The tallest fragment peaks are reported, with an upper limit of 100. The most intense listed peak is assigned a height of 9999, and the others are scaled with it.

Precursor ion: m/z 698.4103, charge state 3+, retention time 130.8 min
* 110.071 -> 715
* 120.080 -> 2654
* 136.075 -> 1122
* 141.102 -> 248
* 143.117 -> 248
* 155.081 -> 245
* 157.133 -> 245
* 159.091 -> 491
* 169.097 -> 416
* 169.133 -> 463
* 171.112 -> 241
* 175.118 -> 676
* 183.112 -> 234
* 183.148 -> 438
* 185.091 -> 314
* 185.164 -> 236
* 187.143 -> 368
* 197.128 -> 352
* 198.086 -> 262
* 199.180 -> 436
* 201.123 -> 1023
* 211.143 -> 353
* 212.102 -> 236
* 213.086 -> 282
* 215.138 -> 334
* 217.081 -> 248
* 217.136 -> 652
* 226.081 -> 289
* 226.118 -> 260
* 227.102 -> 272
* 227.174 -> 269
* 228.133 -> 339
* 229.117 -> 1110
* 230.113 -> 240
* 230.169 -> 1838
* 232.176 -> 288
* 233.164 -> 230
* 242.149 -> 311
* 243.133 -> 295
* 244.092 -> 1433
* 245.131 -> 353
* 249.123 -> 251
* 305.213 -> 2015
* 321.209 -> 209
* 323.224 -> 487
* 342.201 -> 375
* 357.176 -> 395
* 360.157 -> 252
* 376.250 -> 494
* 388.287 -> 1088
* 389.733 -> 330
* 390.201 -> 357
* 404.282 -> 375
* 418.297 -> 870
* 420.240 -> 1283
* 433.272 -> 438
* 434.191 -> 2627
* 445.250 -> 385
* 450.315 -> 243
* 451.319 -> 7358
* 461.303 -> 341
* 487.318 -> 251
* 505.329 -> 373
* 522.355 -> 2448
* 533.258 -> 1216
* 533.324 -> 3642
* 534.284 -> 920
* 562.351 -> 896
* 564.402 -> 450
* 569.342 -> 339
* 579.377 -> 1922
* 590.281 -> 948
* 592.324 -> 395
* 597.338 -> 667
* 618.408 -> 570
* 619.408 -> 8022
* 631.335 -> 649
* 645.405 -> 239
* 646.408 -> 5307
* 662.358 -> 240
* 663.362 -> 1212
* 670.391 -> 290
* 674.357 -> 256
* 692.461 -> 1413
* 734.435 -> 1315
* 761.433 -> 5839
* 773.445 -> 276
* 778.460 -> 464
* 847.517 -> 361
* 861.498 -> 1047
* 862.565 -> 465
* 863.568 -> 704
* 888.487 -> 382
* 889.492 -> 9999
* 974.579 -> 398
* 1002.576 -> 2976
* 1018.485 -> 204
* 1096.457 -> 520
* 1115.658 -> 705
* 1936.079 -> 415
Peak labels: 141.102: int(PA-CO) | 169.097: int(PA) | 185.091: int(DP-CO) | 199.180: int(LL-CO) | 201.123: int(LD-CO) | 213.086: int(DP) | 217.136: int(LM-CO) | 227.174: int(LL) | 229.117: int(LD) | 242.149: int(QI) | 244.092: int(DQ) | 245.131: int(LM) | 305.213: whole tag | 342.201: int(LLD) | 357.176: int(LDQ) | 360.157: int(MLD) | 420.240: b1 | 451.319: y1 | 505.329: a2 | 522.355: y2 | 533.324: b2 | 618.408: a3 | 619.408: y3 | 646.408: b3 | 734.435: y4 | 761.433: b4 | 847.517: y5 | 861.498: a5 | 889.492: b5 | 974.579: a6 | 1002.576: b6 | 1115.658: b7
Candidates: {"[+304.2071]-DLLDQILMLDPAK[+304.2071]": 0.99}
PTMs: a TMTpro tag on the N-terminus and a TMTpro tag on K13 | Theoretical neutral mass: 2092.2099 Da | Mass error: -0.4 ppm | Backbone bonds with an ion: 12 of 12 | Measured neutral mass: 2092.209 Da | Order taken from the database: none

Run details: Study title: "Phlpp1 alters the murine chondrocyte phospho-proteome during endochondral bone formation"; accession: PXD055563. Source organism: Mus musculus. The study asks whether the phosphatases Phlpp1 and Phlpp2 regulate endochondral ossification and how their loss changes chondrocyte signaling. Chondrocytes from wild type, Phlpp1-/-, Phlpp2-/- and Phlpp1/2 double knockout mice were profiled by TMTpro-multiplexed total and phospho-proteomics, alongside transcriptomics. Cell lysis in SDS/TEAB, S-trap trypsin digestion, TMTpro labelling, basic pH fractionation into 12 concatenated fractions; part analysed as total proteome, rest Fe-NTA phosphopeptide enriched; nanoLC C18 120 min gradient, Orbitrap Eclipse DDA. Experimental condition: material: chondrocytes; extract: total protein (unenriched); fraction: 12. Cleaved with trypsin.